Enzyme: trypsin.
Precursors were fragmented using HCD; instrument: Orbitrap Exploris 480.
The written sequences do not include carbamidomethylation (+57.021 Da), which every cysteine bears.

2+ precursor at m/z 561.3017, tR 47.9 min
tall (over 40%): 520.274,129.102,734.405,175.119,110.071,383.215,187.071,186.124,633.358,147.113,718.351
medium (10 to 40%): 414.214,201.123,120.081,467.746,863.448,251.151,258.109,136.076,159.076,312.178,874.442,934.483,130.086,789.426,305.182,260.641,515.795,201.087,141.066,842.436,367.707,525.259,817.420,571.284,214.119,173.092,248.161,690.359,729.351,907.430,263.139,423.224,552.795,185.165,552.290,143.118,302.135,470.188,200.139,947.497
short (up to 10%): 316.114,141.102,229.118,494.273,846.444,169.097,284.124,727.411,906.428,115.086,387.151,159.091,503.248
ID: RDELGFVGTK
Reliability: 99%
Modifications: none; Formula: C49H80N14O16; Explained intensity: 25%; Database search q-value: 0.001; Peptide ends: one end was not made by the enzyme; Stretches of unproven order: R1-G5
Labelled peaks:
129.102,y1-H2O
147.113,y1
718.351,b6
120.081,immonium F
874.442,b8
130.086,y1-NH3
789.426,a7
305.182,y3
817.420,b7
571.284,b5
248.161,y2
690.359,a6
552.795,parent-H2O++ isotope
552.290,parent-H2O++
846.444,a8